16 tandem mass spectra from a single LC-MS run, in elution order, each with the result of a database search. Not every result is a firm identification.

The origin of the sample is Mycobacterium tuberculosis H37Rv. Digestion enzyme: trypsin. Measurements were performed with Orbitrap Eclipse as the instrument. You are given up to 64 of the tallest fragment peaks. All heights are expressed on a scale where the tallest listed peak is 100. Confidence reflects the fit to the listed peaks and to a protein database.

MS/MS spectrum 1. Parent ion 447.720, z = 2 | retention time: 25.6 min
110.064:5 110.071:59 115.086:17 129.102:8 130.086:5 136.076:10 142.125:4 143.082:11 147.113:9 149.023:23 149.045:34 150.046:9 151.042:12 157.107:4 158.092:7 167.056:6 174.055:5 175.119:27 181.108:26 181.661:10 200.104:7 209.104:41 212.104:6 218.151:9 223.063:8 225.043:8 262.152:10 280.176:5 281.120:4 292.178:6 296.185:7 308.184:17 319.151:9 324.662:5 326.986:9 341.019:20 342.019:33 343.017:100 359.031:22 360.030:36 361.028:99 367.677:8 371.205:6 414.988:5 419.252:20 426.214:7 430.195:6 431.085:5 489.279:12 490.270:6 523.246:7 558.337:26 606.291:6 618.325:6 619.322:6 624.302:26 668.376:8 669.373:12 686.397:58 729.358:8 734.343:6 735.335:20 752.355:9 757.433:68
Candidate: AAQTDW[Trp->Kynurenin]AK (tentative)
Observed mass: 893.425 Da
Peak assignments: 147.113 y1 +K, 218.151 y2 +A, 523.246 y4 +DW[Trp->Kynurenin], 624.302 y5 +T, 752.355 y6 +Q, 143.082 b2 +AA, 129.102 y1-H2O, 130.086 y1-NH3, 606.291 y5-H2O, 734.343 y6-H2O, 735.335 y6-NH3, 367.677 y6-H2O^2+, 115.086 a2

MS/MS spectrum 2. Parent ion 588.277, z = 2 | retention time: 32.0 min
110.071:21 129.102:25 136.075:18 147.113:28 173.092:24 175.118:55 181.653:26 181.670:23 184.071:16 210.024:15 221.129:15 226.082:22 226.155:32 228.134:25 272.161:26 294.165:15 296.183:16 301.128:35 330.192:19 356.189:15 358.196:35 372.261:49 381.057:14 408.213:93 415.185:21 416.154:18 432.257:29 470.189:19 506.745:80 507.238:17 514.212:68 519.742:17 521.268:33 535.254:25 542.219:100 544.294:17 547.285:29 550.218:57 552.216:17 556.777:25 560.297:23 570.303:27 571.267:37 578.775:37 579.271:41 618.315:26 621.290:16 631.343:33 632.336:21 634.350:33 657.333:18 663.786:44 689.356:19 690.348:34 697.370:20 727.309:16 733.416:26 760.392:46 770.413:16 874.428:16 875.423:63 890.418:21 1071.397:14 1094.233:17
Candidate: YHDNVN[Deamidated]GSLR (firm)
Chemical formula: C49H74N16O18
Monoisotopic mass: 1174.5367 Da
Cleavages seen: 6 of 9
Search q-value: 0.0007
Observed mass: 1174.539 Da
Peak assignments: 175.118 y1 +R, 432.257 y4 +GSL, 547.285 y5 +N[Deamidated], 760.392 y7 +NV, 875.423 y8 +D, 506.745 y9^2+ +H, 301.128 b2 +YH, 416.154 b3 +D, 579.271 p-H2O^2+, 110.071 H immonium, 136.075 Y immonium

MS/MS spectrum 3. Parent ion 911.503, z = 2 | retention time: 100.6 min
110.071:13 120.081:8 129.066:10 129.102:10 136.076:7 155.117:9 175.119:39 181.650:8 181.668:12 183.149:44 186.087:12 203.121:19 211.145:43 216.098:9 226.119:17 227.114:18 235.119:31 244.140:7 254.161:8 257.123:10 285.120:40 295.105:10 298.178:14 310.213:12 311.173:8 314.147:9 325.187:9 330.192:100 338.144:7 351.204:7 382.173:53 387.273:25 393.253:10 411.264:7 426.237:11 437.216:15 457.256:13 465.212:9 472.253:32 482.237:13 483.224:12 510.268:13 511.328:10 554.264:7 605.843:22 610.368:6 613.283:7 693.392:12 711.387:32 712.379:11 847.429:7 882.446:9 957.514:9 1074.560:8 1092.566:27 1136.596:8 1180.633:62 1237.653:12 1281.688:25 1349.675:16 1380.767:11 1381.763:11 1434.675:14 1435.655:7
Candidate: VMPLVTPTTAVPSPGPTR selected as M+1 (fair)
Observed mass: 1820.991 Da (M+1 peak)
Peak assignments: 175.119 y1 +R, 711.387 y7, 1180.633 y12, 1281.688 y13 +T, 1380.767 y14 +V, 510.268 y5-NH3, 203.121 a2, 1381.763 y14 M+1

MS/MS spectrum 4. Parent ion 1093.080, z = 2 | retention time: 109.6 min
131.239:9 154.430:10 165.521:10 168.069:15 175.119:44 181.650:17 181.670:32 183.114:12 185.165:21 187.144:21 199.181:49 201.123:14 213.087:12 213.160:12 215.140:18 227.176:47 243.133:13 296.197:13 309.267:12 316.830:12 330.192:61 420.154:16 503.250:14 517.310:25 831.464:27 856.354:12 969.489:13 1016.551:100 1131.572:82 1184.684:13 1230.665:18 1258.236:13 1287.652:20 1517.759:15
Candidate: LLVTLEDNGVN[Deamidated]GGAGSAVSAALR (good)
Chemical formula: C92H157N27O34
Monoisotopic mass: 2184.1386 Da
Cleavages seen: 8 of 22
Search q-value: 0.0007
Observed mass: 2184.145 Da
Peak assignments: 175.119 y1 +R, 517.310 y5, 831.464 y9, 1016.551 y12 +GGA, 1131.572 y13 +N[Deamidated], 1230.665 y14 +V, 1287.652 y15 +G, 227.176 b2 +LL, 199.181 a2, 183.114 internal VT-H2O, 185.165 internal LV-CO, 187.144 internal TL-CO, 201.123 internal VT, 213.160 internal LV, 215.140 internal TL, 243.133 internal LE

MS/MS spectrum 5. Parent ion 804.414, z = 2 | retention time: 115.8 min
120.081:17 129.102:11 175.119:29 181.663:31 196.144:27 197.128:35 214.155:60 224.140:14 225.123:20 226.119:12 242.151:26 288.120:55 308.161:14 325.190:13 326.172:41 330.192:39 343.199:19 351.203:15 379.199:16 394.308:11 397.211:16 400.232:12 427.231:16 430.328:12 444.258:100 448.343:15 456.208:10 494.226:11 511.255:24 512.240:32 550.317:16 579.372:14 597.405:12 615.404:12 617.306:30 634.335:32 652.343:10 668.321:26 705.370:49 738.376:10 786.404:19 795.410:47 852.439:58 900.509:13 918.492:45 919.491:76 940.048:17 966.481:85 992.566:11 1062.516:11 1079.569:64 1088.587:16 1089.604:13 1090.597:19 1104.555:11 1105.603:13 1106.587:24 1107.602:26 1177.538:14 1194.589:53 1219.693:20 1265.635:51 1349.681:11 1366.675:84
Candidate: QLTADLNFAW[Trp->Kynurenin]PTAR (good)
Chemical formula: C72H110N20O22
Monoisotopic mass: 1606.8104 Da
Cleavages seen: 10 of 13
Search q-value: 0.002
Observed mass: 1606.813 Da
Peak assignments: 175.119 y1 +R, 444.258 y4 +PTA, 634.335 y5 +W[Trp->Kynurenin], 705.370 y6 +A, 852.439 y7 +F, 966.481 y8 +N, 1079.569 y9 +L, 1194.589 y10 +D, 1265.635 y11 +A, 1366.675 y12 +T, 242.151 b2 +QL, 343.199 b3 +T, 427.231 y4-NH3, 617.306 y5-NH3, 224.140 b2-H2O, 225.123 b2-NH3, 325.190 b3-H2O, 326.172 b3-NH3, 397.211 b4-NH3, 511.255 b5-H2O, 512.240 b5-NH3, 738.376 b7-H2O, 214.155 a2, 795.410 p-H2O^2+, 288.120 internal TAD, 120.081 F immonium

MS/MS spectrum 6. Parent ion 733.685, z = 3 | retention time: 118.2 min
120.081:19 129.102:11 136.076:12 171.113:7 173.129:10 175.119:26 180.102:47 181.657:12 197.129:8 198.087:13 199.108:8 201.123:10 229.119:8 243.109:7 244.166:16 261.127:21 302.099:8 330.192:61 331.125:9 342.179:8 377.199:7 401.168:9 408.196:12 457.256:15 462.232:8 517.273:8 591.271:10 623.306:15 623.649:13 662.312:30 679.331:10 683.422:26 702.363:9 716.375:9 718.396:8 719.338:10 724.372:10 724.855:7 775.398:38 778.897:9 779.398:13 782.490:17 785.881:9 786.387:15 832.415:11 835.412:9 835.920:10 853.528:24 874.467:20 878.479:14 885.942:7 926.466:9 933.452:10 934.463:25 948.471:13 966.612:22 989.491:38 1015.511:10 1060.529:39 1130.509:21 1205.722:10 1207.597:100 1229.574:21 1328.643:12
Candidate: GSADPTVNQVVDC[Carbamidomethyl]HDLLAMR selected as M+1 (firm)
Chemical formula: C90H148N28O32S2
Monoisotopic mass: 2197.0256 Da
Cleavages seen: 10 of 19
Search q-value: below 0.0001
Observed mass: 2198.033 Da (M+1 peak)
Peak assignments: 175.119 y1 +R, 377.199 y3 +AM, 718.396 y6 +DLL, 1130.509 y9 +DC[Carbamidomethyl]H, 1229.574 y10 +V, 1328.643 y11 +V, 785.881 y13^2+ +NQ, 835.412 y14^2+ +V, 885.942 y15^2+ +T, 934.463 y16^2+ +P, 331.125 b4, 198.087 b3-H2O, 786.387 y13^2+ M+1, 835.920 y14^2+ M+1

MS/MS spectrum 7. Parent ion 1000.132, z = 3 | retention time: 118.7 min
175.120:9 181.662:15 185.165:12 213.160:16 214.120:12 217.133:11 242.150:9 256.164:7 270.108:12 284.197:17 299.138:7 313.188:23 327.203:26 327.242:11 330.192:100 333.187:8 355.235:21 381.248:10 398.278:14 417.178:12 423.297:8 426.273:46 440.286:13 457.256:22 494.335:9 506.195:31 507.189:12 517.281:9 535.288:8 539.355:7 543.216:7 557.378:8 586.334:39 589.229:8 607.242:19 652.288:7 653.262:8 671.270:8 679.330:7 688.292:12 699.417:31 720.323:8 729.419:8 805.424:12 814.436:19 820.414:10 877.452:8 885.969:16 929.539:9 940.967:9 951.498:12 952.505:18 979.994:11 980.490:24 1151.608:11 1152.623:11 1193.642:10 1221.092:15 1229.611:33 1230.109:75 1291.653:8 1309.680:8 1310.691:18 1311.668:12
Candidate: DGPFGDYSQAPPELRPDPTHVITPDGSM selected as M+2 (good)
Chemical formula: C131H194N34O45S
Monoisotopic mass: 2995.3658 Da
Cleavages seen: 7 of 27
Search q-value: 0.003
Observed mass: 2997.374 Da (M+2 peak)
Peak assignments: 506.195 y5, 607.242 y6 +T, 720.323 y7 +I, 979.994 y18^2+, 270.108 b3 +DGP, 417.178 b4 +F, 589.229 b6 +GD, 980.490 y18^2+ M+1

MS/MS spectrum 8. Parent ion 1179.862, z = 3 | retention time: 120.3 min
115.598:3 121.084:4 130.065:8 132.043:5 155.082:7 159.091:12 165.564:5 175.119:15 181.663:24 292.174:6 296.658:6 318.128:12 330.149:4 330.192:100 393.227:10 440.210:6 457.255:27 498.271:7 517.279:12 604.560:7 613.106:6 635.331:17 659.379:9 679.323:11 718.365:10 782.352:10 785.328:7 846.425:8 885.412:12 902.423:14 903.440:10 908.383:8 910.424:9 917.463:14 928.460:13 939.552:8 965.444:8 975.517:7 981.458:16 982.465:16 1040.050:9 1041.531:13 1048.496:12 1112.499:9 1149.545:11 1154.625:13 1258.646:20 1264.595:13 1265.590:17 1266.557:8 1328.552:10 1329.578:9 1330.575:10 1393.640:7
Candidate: MWASAQNISGAGWSGMAEATSLDTMAQM[Oxidation]NQAFR selected as M+2 (good)
Chemical formula: C148H227N43O50S4
Monoisotopic mass: 3534.5425 Da
Cleavages seen: 10 of 32
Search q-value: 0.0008
Observed mass: 3536.564 Da (M+2 peak)
Peak assignments: 175.119 y1 +R, 393.227 y3 +AF, 635.331 y5 +NQ, 782.352 y6 +M[Oxidation], 910.424 y7 +Q, 981.458 y8 +A, 1112.499 y9 +M, 1328.552 y11 +DT, 318.128 b2 +MW, 902.423 b8, 718.365 y6-CH4SO, 846.425 y7-CH4SO, 917.463 y8-CH4SO, 1048.496 y9-CH4SO, 1149.545 y10-CH4SO, 159.091 W immonium, 982.465 y8 M+1

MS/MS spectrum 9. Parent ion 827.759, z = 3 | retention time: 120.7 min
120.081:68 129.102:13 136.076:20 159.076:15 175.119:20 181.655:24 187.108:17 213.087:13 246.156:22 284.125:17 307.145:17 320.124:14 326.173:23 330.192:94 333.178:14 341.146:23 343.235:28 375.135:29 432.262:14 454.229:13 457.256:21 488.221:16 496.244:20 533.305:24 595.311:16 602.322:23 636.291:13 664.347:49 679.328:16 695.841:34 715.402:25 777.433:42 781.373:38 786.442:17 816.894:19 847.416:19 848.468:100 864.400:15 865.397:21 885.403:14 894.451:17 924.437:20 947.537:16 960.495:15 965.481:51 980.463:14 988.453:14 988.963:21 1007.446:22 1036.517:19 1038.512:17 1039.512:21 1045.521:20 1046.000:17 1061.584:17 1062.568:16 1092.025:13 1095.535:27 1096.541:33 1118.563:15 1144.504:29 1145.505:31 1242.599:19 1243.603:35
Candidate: LPDIYIAM[Oxidation]GQTAENVAIMTGISR selected as M+1 (firm)
Chemical formula: C107H178N28O35S2
Monoisotopic mass: 2479.2451 Da
Cleavages seen: 13 of 22
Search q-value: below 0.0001
Observed mass: 2480.255 Da (M+1 peak)
Peak assignments: 175.119 y1 +R, 432.262 y4 +GIS, 533.305 y5 +T, 664.347 y6 +M, 777.433 y7 +I, 848.468 y8 +A, 947.537 y9 +V, 1061.584 y10 +N, 326.173 b3 +LPD, 602.322 b5 +IY, 715.402 b6 +I, 786.442 b7 +A, 1118.563 b10 +M[Oxidation]GQ, 136.076 Y immonium

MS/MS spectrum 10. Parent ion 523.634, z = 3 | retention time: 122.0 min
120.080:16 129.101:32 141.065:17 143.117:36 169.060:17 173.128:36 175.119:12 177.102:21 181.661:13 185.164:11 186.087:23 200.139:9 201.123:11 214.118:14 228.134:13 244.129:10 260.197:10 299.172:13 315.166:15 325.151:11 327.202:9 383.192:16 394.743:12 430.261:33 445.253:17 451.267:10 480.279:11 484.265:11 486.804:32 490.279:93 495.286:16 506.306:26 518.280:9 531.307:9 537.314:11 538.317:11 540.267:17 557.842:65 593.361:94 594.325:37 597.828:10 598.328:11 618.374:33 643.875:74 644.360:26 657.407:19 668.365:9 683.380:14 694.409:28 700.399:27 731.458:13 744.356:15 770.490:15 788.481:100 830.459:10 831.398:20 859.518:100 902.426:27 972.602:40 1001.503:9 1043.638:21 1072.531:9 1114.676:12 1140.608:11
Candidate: VAGAAQVDVGGPTALIK selected as M+2 (speculative)
Observed mass: 1567.880 Da (M+2 peak)
Peak assignments: 260.197 y2 +IK, 228.134 b3 +VAG, 299.172 b4 +A, 129.101 y1-H2O, 143.117 a2, 200.139 a3

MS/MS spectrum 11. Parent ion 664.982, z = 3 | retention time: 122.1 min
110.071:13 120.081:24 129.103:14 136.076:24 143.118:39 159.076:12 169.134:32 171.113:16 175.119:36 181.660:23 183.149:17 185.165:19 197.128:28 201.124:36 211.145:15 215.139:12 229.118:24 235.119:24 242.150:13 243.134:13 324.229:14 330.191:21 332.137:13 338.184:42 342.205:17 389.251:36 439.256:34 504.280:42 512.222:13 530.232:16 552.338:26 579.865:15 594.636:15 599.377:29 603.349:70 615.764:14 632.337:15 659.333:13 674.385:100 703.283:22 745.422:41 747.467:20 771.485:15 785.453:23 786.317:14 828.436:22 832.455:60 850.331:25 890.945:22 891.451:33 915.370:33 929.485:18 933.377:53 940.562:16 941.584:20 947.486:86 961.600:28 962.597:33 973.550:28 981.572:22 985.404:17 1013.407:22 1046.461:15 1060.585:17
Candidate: HPDYW[Trp->Kynurenin]TEIDSAAVDTIR (good)
Chemical formula: C87H129N23O31
Monoisotopic mass: 1991.9225 Da
Cleavages seen: 11 of 16
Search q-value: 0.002
Observed mass: 1991.924 Da
Peak assignments: 175.119 y1 +R, 389.251 y3 +TI, 504.280 y4 +D, 603.349 y5 +V, 674.385 y6 +A, 745.422 y7 +A, 832.455 y8 +S, 947.486 y9 +D, 235.119 b2 +HP, 703.283 b5 +DYW[Trp->Kynurenin], 933.377 b7 +TE, 1046.461 b8 +I, 332.137 b3-H2O, 786.317 b6-H2O, 915.370 b7-H2O, 615.764 b10-H2O^2+, 143.118 internal AV-CO, 159.076 internal SA, 171.113 internal AV, 197.128 internal TI-H2O, 201.124 internal ID-CO, 215.139 internal TI, 229.118 internal ID, 242.150 internal AAV, 243.134 internal EI, 110.071 H immonium, 136.076 Y immonium

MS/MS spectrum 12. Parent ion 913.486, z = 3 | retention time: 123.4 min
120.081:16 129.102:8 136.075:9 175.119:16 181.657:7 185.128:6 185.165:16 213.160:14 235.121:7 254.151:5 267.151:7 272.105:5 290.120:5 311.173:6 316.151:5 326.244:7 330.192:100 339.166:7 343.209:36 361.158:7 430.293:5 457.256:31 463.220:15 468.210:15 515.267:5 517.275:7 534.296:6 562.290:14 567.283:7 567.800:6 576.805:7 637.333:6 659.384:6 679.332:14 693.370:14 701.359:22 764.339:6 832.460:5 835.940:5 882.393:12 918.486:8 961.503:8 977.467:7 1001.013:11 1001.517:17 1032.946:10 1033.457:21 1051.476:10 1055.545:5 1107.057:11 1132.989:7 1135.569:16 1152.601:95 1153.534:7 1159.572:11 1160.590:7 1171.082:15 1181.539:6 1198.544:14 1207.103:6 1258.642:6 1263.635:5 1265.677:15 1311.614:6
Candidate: LVLAAGPDGTTAAVDIPVDDISTDVRR selected as M+1 (good)
Chemical formula: C117H197N33O42
Monoisotopic mass: 2736.4294 Da
Cleavages seen: 11 of 26
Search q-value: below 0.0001
Observed mass: 2737.436 Da (M+1 peak)
Peak assignments: 175.119 y1 +R, 430.293 y3 +VR, 961.503 y8, 693.370 y12^2+, 835.940 y15^2+ +AVD, 1001.013 y19^2+, 1107.057 y21^2+ +PD, 1135.569 y22^2+ +G, 1171.082 y23^2+ +A, 213.160 b2 +LV, 326.244 b3 +L, 185.165 a2, 1001.517 y19^2+ M+1

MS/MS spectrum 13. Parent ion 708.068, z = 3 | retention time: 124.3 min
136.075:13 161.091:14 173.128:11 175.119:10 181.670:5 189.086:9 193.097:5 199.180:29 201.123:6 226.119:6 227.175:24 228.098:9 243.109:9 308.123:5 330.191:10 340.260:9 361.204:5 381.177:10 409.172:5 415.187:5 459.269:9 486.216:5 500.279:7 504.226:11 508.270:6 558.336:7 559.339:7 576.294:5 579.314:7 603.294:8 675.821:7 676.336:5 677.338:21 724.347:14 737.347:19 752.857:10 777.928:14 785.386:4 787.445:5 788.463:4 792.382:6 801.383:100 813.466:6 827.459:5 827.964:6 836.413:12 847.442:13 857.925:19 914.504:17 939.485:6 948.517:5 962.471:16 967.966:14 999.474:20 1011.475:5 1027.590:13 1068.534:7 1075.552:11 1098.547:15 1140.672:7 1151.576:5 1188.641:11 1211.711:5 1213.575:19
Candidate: LINGAVN[Deamidated]DLALITGQKPEVR (good)
Chemical formula: C93H160N26O30
Monoisotopic mass: 2121.1794 Da
Cleavages seen: 9 of 19
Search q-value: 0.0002
Observed mass: 2121.182 Da
Peak assignments: 175.119 y1 +R, 500.279 y4 +PEV, 914.504 y8, 1027.590 y9 +I, 1140.672 y10 +L, 1211.711 y11 +A, 777.928 y14^2+ +N[Deamidated]DL, 827.459 y15^2+ +V, 948.517 y18^2+ +NGA, 227.175 b2 +LI, 199.180 a2, 827.964 y15^2+ M+1

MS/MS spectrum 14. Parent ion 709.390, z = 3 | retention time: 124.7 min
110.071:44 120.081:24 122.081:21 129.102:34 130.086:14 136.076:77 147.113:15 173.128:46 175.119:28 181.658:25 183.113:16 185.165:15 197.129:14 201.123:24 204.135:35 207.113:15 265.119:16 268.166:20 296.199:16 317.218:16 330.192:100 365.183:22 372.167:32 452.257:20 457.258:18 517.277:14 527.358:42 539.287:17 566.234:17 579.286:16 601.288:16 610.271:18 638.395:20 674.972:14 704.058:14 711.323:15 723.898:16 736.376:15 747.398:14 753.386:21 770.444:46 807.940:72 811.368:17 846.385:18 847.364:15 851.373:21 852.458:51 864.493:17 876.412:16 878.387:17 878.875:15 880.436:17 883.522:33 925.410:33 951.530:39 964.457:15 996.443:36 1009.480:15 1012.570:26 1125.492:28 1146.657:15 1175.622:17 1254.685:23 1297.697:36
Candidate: LPW[Trp->Kynurenin]PPGTVVYEIDQPAVIK (speculative)
Observed mass: 2125.148 Da
Peak assignments: 147.113 y1 +K, 527.358 y5, 770.444 y7 +DQ, 883.522 y8 +I, 1012.570 y9 +E, 1175.622 y10 +Y, 753.386 b7, 852.458 b8 +V, 951.530 b9 +V, 129.102 y1-H2O, 130.086 y1-NH3, 638.395 y6-NH3, 268.166 internal PAV, 136.076 Y immonium

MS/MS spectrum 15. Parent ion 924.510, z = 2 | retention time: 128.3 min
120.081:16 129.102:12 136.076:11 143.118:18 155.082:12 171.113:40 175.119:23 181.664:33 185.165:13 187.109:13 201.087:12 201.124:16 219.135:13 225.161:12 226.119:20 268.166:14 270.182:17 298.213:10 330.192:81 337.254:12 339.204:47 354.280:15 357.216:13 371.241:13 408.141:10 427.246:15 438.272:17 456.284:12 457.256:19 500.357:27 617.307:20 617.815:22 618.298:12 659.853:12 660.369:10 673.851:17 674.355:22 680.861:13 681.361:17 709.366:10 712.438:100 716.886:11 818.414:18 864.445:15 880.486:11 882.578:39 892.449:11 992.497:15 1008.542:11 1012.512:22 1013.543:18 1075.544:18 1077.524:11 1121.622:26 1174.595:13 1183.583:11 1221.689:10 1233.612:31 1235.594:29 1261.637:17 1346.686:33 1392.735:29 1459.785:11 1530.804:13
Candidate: VAVSVGDVIQAGDLIAVIS plus a sodium ion in place of a proton (+21.982 Da), site not determined (good)
Observed mass: 1847.005 Da
Peak assignments: 219.135 y2 +IS, 880.486 y9, 1008.542 y10 +Q, 1121.622 y11 +I, 1392.735 y14 +GDV, 171.113 b2 +VA, 270.182 b3 +V, 357.216 b4 +S, 456.284 b5 +V, 1233.612 b13, 1346.686 b14 +L, 1459.785 b15 +I, 1530.804 b16 +A, 201.124 y2-H2O, 339.204 b4-H2O, 438.272 b5-H2O, 143.118 a2, 298.213 internal LIA

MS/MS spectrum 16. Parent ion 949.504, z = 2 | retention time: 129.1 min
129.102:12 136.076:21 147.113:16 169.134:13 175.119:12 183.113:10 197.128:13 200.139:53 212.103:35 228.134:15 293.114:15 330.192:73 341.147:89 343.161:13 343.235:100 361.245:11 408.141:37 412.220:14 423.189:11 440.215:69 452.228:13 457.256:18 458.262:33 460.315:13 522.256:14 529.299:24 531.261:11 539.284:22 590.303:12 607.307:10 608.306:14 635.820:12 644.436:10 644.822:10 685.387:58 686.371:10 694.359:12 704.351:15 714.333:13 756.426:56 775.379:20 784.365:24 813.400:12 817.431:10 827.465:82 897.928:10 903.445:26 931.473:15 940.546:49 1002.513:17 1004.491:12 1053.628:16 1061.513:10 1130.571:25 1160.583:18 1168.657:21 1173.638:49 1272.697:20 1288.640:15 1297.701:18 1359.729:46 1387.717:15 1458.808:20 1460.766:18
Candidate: PNEVVSVGDEVEALVLTK (good)
Chemical formula: C83H140N20O30
Monoisotopic mass: 1897.0044 Da
Cleavages seen: 10 of 17
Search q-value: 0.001
Observed mass: 1896.993 Da
Peak assignments: 147.113 y1 +K, 361.245 y3 +LT, 460.315 y4 +V, 644.436 y6 +AL, 1173.638 y11, 1272.697 y12 +V, 1359.729 y13 +S, 1458.808 y14 +V, 212.103 b2 +PN, 341.147 b3 +E, 440.215 b4 +V, 539.284 b5 +V, 129.102 y1-H2O, 343.235 y3-H2O, 423.189 b4-NH3, 522.256 b5-NH3, 608.306 b6-H2O, 412.220 a4, 343.161 internal NEV